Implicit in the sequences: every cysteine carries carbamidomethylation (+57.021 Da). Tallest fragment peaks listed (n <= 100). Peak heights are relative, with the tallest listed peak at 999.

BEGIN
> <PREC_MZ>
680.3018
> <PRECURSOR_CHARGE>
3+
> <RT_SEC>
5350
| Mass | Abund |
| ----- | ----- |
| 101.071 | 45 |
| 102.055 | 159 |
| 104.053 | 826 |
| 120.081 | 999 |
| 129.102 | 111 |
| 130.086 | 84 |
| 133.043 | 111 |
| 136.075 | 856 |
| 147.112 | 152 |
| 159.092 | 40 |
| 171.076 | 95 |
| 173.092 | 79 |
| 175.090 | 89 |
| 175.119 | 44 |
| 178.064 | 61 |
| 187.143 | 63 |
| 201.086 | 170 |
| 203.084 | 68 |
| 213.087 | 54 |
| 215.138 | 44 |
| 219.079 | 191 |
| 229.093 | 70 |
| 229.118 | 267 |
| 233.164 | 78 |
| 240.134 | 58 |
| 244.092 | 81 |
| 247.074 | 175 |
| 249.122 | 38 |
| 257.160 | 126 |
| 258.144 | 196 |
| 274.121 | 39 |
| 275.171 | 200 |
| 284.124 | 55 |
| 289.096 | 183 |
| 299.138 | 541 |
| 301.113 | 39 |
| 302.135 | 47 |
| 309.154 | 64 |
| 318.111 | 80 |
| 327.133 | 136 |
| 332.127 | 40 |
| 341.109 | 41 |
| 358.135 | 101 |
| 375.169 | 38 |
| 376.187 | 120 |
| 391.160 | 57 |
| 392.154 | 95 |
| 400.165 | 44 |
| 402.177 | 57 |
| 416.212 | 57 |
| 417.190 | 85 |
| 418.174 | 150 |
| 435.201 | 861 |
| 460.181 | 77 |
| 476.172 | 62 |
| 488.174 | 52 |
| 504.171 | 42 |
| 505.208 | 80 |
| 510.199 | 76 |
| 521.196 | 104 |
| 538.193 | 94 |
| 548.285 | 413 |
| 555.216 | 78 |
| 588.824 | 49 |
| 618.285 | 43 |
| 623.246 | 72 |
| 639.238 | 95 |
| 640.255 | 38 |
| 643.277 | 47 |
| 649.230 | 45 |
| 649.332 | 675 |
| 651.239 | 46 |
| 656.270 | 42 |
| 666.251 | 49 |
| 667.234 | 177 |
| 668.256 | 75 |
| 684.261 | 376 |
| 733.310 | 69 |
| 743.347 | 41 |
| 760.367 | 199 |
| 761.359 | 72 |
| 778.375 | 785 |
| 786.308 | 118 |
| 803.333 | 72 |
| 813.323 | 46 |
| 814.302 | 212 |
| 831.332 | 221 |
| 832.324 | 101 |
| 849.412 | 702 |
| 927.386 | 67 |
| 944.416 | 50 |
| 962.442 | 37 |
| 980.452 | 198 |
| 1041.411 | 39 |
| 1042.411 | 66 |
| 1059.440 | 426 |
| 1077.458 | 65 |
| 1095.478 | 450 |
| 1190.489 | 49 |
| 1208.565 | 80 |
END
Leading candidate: YYGGNEFIDMAETLCQK (99%)
Modified residues: only the fixed ones | Monoisotopic mass: 2037.8812 Da | From protein: Serine hydroxymethyltransferase (AXG93_3384s1220, A0A176WEH5)
Fragment assignments: {"101.071": "Imm-Q", "102.055": "Imm-E", "104.053": "Imm-M", "120.081": "Imm-F", "129.102": "y1-H2O", "130.086": "y1-NH3", "133.043": "Imm-C(cam)", "136.075": "Imm-Y", "147.112": "y1", "173.092": "internal-AE-CO", "175.090": "internal-MA-CO", "187.143": "internal-TL-CO", "201.086": "internal-AE", "203.084": "internal-MA", "215.138": "internal-TL", "219.079": "internal-DM-CO", "229.093": "internal-GGN", "229.118": "internal-ID", "244.092": "internal-NE", "247.074": "internal-DM", "257.160": "y2-H2O", "258.144": "y2-NH3", "274.121": "internal-LC", "275.171": "y2", "284.124": "internal-AET-H2O", "289.096": "internal-CQ", "299.138": "a2", "301.113": "internal-GNE", "302.135": "internal-AET", "318.111": "internal-DMA", "327.133": "b2", "332.127": "internal-MAE", "358.135": "internal-GGNE", "375.169": "internal-TLC", "376.187": "internal-FID", "391.160": "internal-NEF", "392.154": "internal-YGGN", "402.177": "internal-LCQ", "417.190": "y3-H2O", "418.174": "y3-NH3", "435.201": "y3", "538.193": "b5-NH3", "548.285": "y4", "555.216": "b5", "649.332": "y5", "656.270": "a6", "666.251": "b6-H2O", "667.234": "b6-NH3", "684.261": "b6", "760.367": "y6-H2O", "778.375": "y6", "803.333": "a7", "813.323": "b7-H2O", "814.302": "b7-NH3", "831.332": "b7", "849.412": "y7", "927.386": "b8-NH3", "944.416": "b8", "962.442": "y8-H2O", "980.452": "y8", "1042.411": "b9-NH3", "1059.440": "b9", "1077.458": "y9-H2O", "1095.478": "y9", "1190.489": "b10", "1208.565": "y10"}

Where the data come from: Sample species: Marchantia polymorpha. Sample details: run type: fraction series; material: thallus with rhizoids; pooled conditions: Tak-1, Tak-2, Mpfer-1, Mpmri-1; extract: strong cation exchange fractionation; fraction: SCX fraction 8. The protease used was trypsin. Precursors were fragmented using HCD; instrument: Q Exactive Plus.